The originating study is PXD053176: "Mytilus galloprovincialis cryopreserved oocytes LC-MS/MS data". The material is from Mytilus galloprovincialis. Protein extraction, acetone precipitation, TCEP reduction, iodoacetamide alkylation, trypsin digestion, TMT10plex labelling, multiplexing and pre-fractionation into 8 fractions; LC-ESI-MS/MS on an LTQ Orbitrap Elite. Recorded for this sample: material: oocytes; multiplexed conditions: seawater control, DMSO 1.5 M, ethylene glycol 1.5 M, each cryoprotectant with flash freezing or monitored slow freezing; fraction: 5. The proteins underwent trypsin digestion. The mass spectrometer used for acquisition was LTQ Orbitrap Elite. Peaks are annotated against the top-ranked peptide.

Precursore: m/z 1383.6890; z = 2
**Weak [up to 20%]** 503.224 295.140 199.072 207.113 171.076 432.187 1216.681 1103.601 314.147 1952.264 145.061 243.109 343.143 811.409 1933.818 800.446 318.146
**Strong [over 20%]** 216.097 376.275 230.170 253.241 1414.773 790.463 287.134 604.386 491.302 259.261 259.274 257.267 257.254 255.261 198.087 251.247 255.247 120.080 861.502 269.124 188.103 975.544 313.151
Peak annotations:
imm F: 120.080
int(SG): 145.061
a2: 188.103
b2-H2O: 198.087
b2-NH3: 199.072
b2: 216.097
tag ion: 230.170
int(QN): 243.109
b3-H2O: 269.124
b3: 287.134
int(NPT-H2O): 295.140
int(NPT): 313.151
int(QNA): 314.147
y1: 376.275
int(AC[+57.0215]TV): 432.187
y2: 491.302
y3: 604.386
y4: 790.463
y5: 861.502
y6: 975.544
y7: 1103.601
y8: 1216.681
y10: 1414.773
Assignment: NTAASFSGAAC[+57.0215]TVNPTLQNAWLDK[+229.1629] - 90%
Mass error: -0.4 ppm; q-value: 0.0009; Protein's organism: Mytilus galloprovincialis